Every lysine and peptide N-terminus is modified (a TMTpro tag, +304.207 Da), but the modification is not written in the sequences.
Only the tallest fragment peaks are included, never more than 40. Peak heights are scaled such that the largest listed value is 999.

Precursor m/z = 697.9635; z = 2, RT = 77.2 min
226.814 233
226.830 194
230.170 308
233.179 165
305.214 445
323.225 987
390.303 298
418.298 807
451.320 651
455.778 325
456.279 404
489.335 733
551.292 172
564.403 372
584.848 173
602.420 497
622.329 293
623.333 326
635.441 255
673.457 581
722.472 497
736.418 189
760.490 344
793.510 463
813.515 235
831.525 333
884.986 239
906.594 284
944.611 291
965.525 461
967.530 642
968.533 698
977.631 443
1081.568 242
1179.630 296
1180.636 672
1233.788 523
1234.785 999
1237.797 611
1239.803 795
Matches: {"LALASALK": 0.99}
Mods: only the fixed ones | Theoretical neutral mass: 1393.9154 Da | Precursor error: -2.1 ppm | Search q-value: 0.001 | From protein: Uncharacterized protein (Bd2680, Q6MJT8) | Protein's organism: Bdellovibrio bacteriovorus
Peak assignments: 451.320 = y1 +K, 564.403 = y2 +L, 635.441 = y3 +A, 722.472 = y4 +S, 793.510 = y5 +A, 906.594 = y6 +L, 977.631 = y7 +A, 418.298 = b1 +L, 489.335 = b2 +A, 602.420 = b3 +L, 673.457 = b4 +A, 760.490 = b5 +S, 831.525 = b6 +A, 944.611 = b7 +L, 813.515 = b6-H2O, 390.303 = a1, 305.214 = whole tag

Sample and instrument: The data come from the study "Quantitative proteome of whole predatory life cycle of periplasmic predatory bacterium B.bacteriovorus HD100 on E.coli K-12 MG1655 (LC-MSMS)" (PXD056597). Organism: Bdellovibrio bacteriovorus HD100. Experimental condition: strain: HD100 and K-12 MG1655; material: cell pellet; genotype: wild type; medium: Ca/HEPES buffer. Protease used: trypsin. Data acquired on Orbitrap Fusion Lumos.